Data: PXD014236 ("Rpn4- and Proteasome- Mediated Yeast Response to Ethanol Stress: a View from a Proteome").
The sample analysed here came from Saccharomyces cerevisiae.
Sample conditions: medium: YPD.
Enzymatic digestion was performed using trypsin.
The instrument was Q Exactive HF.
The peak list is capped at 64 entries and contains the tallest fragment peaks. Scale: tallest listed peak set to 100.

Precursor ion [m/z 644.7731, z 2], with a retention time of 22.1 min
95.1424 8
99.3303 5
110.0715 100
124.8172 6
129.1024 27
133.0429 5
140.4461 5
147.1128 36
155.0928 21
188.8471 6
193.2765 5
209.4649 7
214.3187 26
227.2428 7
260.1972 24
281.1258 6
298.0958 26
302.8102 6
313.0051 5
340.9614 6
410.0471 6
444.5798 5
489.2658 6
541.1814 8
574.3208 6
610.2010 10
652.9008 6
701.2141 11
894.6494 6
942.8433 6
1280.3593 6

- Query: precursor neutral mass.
  The m/z less the proton mass (1.00728), all multiplied by 2, is 1287.532 Da.

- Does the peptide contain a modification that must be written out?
  Yes, list carbamidomethylation on C2 and carbamidomethylation on C5.

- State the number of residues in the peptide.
  Number of residues: 10.

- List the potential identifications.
  HC(cam)ENC(cam)VNDIK
Assignment confidence: 99%

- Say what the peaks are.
  y1 (147.1128), y2 (260.1972), y4 (489.2658), b2 (298.0958), b4 (541.1814), b5 (701.2141), y1-H2O (129.1024), immonium H (110.0715), immonium C(cam) (133.0429)

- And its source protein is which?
  Superoxide dismutase 1 copper chaperone (CCS1, P40202), residues 16 to 25.

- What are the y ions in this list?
  y1, y2 and y4.